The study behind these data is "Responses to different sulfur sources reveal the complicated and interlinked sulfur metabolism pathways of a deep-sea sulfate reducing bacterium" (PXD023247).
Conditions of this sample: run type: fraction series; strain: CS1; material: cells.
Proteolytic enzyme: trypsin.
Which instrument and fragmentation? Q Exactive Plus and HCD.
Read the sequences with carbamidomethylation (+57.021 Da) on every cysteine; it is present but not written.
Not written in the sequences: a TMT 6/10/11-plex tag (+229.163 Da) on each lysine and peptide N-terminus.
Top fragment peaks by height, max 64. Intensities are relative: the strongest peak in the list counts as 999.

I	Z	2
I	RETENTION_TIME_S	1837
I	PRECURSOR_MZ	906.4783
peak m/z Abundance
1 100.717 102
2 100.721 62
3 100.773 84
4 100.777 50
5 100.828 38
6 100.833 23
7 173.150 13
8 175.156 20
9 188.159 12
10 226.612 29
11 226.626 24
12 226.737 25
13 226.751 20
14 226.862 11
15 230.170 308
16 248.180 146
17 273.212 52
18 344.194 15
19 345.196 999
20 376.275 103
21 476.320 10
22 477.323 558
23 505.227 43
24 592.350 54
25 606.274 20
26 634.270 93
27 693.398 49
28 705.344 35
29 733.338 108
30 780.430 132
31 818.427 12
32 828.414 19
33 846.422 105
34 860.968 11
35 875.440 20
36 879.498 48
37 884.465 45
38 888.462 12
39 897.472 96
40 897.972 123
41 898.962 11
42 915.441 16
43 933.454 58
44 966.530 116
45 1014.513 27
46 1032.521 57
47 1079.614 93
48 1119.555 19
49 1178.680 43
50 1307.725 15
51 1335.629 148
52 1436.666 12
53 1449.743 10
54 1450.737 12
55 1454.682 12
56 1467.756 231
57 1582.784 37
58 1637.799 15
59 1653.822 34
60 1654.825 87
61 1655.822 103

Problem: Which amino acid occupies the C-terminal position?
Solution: Lysine, symbol K.

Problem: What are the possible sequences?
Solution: N(deam)CEVLSVSTDTK (prob. 99%)

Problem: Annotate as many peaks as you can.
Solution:
mz,ion
230.170,intact tag
345.196,b1
376.275,y1
477.323,y2
505.227,b2
592.350,y3
606.274,a3
634.270,b3
693.398,y4
705.344,a4
733.338,b4
780.430,y5
818.427,a5
828.414,b5-H2O
846.422,b5
879.498,y6
897.472,parent-H2O^2
897.972,parent-H2O^2 M+1
915.441,b6-H2O
933.454,b6
966.530,y7
1014.513,b7-H2O
1032.521,b7
1079.614,y8
1119.555,b8
1178.680,y9
1307.725,y10
1335.629,b10
1436.666,b11
1449.743,y11-H2O
1450.737,y11-NH3
1467.756,y11

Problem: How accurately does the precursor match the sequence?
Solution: That is an error of +1.8 ppm, since the calculated m/z is 906.4767.